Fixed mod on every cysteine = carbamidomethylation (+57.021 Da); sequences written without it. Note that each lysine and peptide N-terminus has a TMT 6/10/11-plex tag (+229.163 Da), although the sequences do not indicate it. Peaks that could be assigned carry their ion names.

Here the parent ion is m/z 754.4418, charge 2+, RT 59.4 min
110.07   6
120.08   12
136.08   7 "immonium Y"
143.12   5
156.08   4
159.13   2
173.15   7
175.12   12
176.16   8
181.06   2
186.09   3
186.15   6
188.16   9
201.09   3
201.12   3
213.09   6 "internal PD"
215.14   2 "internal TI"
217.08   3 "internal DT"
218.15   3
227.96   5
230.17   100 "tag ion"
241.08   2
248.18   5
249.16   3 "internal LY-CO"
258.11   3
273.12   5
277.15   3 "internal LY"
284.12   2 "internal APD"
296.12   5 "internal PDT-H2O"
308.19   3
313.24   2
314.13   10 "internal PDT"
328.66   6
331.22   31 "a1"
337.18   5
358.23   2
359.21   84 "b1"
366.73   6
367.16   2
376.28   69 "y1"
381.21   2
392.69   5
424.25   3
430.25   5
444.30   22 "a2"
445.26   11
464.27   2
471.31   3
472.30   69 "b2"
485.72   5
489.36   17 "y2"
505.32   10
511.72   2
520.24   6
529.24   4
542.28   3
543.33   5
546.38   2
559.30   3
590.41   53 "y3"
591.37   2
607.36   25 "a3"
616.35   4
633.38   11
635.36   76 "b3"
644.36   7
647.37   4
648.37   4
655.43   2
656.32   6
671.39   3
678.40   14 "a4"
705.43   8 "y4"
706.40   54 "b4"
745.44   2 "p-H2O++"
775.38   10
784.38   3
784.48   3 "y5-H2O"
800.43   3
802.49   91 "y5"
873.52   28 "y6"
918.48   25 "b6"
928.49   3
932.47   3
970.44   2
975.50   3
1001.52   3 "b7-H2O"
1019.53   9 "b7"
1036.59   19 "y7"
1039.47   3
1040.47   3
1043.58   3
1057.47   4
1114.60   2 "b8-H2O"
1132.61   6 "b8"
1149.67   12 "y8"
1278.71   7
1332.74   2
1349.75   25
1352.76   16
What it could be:
1) ELYAPDTIK [near certain, 99%]
Elemental formula: C64[13C]8H116N12[15N]2O20
Calculated mass: 1506.8699 Da
Explained intensity: 72%
Cleavages seen: 8 of 8
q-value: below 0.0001
Protein match: Myosin heavy chain 95F (jar, Q01989)
Residues: 105-113
Observed mass: 1506.869 Da

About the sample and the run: This one is from Drosophila melanogaster. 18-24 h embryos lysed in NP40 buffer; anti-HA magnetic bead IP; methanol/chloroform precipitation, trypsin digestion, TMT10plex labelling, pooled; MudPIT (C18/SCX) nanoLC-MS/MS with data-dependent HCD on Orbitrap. Conditions of this sample: material: embryos; time: 18-24 h after egg laying; extract: anti-HA immunoprecipitation; mixed conditions: BRWD3-HA IP and Oregon-R control IP, 3 replicates each. Protease for the digest: trypsin. Measured on Orbitrap Fusion (HCD).